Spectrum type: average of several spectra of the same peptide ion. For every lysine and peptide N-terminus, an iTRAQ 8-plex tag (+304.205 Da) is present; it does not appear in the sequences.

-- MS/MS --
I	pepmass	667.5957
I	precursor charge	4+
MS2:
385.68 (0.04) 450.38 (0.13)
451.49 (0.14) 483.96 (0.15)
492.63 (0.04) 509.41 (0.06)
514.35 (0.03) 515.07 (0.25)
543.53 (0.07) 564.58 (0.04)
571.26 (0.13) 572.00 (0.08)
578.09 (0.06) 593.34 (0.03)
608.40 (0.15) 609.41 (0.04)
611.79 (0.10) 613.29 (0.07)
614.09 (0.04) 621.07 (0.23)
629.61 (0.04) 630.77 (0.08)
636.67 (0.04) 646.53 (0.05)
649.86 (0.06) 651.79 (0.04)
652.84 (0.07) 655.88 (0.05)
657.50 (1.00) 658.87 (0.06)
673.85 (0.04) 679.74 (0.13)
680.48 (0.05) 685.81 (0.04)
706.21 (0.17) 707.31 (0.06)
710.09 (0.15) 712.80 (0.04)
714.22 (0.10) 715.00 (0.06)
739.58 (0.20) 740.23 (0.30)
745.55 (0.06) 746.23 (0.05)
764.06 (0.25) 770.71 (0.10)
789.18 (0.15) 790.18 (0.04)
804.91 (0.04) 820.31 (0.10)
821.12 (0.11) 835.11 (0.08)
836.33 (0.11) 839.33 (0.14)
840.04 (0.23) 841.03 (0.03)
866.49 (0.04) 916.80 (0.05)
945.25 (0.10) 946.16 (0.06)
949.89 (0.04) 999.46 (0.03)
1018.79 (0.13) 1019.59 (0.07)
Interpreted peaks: 451.49 y1 +K, 450.38 y4^2+ +EYR, 515.07 y5^2+ +E, 706.21 y9^2+, 835.11 y11^2+ +EE, 916.80 y12^2+ +Y, 611.79 y12^3+, 836.33 b5, 999.46 b6 +Y, 657.50 b9^2+ +EEG, 764.06 b11^2+ +IV, 608.40 a3, 770.71 y3 or y10^2+
Hits:
* EDSAEYEEGIVLEEYRK, probability 0.99
Molecular formula: C103[13C]14H183N27[15N]2O41
Monoisotopic mass: 2666.3537 Da
Residues whose order the peaks leave open: E1-E5, I10-V11, E14-R16

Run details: Sample: Arabidopsis thaliana. Tandem mass spectra were obtained by CID. Fragment m/z values are accurate only to about 0.5.